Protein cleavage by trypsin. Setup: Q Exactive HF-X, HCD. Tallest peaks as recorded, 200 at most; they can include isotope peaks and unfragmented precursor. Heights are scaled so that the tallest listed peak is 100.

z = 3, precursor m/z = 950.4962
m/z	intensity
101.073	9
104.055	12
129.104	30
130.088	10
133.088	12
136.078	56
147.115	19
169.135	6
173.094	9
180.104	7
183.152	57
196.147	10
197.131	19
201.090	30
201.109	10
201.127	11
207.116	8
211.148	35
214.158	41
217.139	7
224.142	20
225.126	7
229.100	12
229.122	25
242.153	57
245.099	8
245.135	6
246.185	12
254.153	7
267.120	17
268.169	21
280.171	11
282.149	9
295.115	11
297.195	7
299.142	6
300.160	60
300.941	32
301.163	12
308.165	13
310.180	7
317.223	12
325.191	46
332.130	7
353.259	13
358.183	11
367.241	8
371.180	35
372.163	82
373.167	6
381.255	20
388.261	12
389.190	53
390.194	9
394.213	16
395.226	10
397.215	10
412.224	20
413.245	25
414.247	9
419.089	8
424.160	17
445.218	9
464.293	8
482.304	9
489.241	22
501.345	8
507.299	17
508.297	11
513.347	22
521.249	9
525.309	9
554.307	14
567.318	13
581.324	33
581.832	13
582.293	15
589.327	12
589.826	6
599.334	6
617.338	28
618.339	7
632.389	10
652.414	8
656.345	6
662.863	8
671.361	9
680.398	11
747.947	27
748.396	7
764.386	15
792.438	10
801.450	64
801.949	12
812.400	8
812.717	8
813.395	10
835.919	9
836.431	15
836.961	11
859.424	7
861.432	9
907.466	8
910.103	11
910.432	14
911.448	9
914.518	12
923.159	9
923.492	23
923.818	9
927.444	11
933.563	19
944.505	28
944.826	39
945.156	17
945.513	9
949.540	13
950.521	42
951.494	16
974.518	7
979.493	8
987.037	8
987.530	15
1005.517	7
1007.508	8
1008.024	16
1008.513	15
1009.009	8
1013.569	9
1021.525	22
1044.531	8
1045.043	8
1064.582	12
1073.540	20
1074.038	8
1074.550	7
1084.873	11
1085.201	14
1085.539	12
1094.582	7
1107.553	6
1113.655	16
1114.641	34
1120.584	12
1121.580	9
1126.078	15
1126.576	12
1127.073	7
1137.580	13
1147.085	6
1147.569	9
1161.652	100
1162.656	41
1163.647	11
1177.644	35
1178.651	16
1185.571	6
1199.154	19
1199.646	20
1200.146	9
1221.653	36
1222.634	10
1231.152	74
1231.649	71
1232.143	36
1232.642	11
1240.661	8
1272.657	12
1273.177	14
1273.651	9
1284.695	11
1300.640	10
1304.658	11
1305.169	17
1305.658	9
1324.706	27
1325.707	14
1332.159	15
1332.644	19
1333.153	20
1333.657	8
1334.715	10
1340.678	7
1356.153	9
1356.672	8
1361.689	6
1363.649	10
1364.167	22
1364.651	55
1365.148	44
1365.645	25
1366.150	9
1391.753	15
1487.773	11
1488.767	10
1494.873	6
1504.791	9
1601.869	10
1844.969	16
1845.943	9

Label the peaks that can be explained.
147.115 -> y1, 317.223 -> y3, 388.261 -> y4, 501.345 -> y5, 632.389 -> y6, 933.563 -> y9, 1161.652 -> y11, 581.324 -> y11^2+, 1324.706 -> y12, 662.863 -> y12^2+, 1487.773 -> y13, 1844.969 -> y16, 987.037 -> y17^2+, 1126.078 -> y19^2+, 1231.152 -> y21^2+, 1304.658 -> y22^2+, 242.153 -> b2, 389.190 -> b3, 599.334 -> b5, 1005.517 -> b8, 129.104 -> y1-18, 130.088 -> y1-17, 1199.154 -> y21-64^2+, 1222.634 -> y21-17^2+, 224.142 -> b2-18, 225.126 -> b2-17, 325.191 -> b3-64, 371.180 -> b3-18, 372.163 -> b3-17, 835.919 -> b13-18^2+, 101.073 -> a1, 214.158 -> a2, 944.826 -> prec-17^3+, 358.183 -> int. LM(ox)P, 489.241 -> int. PIYD, 521.249 -> int. M(ox)PIY, 617.338 -> int. PIYDK, 104.055 -> imm(M), 136.078 -> imm(Y), 373.167 -> b3-17 13C, 390.194 -> b3 13C, 618.339 -> int. PIYDK 13C, 945.156 -> prec-17^3+ 13C, 987.530 -> y17^2+ 13C, 1126.576 -> y19^2+ 13C, 1127.073 -> y19^2+ 13C2, 1162.656 -> y11 13C, 1199.646 -> y21-64^2+ 13C, 1200.146 -> y21-64^2+ 13C2, 1231.649 -> y21^2+ 13C, 1232.143 -> y21^2+ 13C2, 1232.642 -> y21^2+ 13C3, 1305.169 -> y22^2+ 13C, 1325.707 -> y12 13C, 1488.767 -> y13 13C

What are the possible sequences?
QLM(ox)PIYDKPM(ox)IYYPMSTLMLAGIK (0.95)

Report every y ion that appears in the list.
y1, y3, y4, y5, y6, y9, y11, y12, y13, y16, y17, y19, y21 and y22.

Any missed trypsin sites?
None present.

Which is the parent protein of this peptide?
Glucose-1-phosphate thymidylyltransferase (rfbA, A0A2R7ZXY9, Carnobacterium divergens), residues 24 to 47; the same sequence is also encoded elsewhere (other genes: 1).